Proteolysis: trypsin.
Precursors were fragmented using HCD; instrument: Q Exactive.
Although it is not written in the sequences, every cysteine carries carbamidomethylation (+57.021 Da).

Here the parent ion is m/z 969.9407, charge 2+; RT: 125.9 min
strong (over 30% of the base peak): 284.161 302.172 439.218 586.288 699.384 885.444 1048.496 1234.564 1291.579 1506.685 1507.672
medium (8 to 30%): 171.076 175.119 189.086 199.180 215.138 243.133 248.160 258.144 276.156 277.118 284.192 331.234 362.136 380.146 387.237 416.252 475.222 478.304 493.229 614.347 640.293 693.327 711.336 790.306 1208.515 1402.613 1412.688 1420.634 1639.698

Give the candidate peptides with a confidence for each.
STLMSQGGEYGEIFYEK (confidence 0.99)

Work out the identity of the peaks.
  171.076 b2-H2O
  189.086 b2
  215.138 internal TL
  243.133 internal EI
  258.144 y2-H2O
  276.156 y2
  284.161 b3-H2O
  302.172 b3
  439.218 y3
  586.288 y4
  699.384 y5
  885.444 y7
  1048.496 y8
  1234.564 y10
  1291.579 y11
  1402.613 y12-NH3
  1506.685 y13

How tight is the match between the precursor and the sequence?
Calculated m/z: 969.9431; error: -2.5 ppm.

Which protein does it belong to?
TldD protein (tldD, O67819), residues 11 to 27.

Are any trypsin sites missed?
Count: 0.

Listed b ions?
b2 and b3.